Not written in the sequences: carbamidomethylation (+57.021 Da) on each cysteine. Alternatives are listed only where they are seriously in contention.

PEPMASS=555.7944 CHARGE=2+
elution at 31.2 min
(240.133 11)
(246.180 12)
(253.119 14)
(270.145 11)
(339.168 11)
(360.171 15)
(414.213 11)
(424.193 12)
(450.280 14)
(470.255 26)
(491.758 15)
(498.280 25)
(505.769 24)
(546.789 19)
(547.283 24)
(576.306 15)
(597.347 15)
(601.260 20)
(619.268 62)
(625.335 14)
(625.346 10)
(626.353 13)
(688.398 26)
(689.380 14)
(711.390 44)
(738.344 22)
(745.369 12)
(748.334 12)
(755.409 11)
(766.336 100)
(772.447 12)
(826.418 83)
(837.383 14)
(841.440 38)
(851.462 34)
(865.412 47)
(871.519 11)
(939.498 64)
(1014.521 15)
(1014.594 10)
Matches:
#1 [Delta:H(2)C(2)]-DKSFDFVVK (0.80)
Marked peaks:
(240.133 11) = ?
(246.180 12) = y2
(253.119 14) = b2-17
(270.145 11) = b2
(339.168 11) = b3-18
(360.171 15) = ?
(414.213 11) = ?
(424.193 12) = ?
(450.280 14) = ?
(470.255 26) = ?
(491.758 15) = ?
(498.280 25) = ?
(505.769 24) = ?
(546.789 19) = precursor-18(2+)
(547.283 24) = precursor-17(2+)
(576.306 15) = ?
(597.347 15) = ?
(601.260 20) = b5-18
(619.268 62) = b5
(625.335 14) = ?
(625.346 10) = ?
(626.353 13) = ?
(688.398 26) = ?
(689.380 14) = ?
(711.390 44) = ?
(738.344 22) = a6
(745.369 12) = ?
(748.334 12) = b6-18
(755.409 11) = ?
(766.336 100) = b6
(772.447 12) = ?
(826.418 83) = ?
(837.383 14) = ?
(841.440 38) = y7
(851.462 34) = ?
(865.412 47) = b7
(871.519 11) = ?
(939.498 64) = ?
(1014.521 15) = ?
(1014.594 10) = ?

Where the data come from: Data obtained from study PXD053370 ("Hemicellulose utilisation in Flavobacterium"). Sample origin: Flavobacterium sp. F52. Conditions of this sample: material: whole cells; medium: minimal A medium with glucose. The proteins were cleaved with trypsin. MS used: Orbitrap Fusion.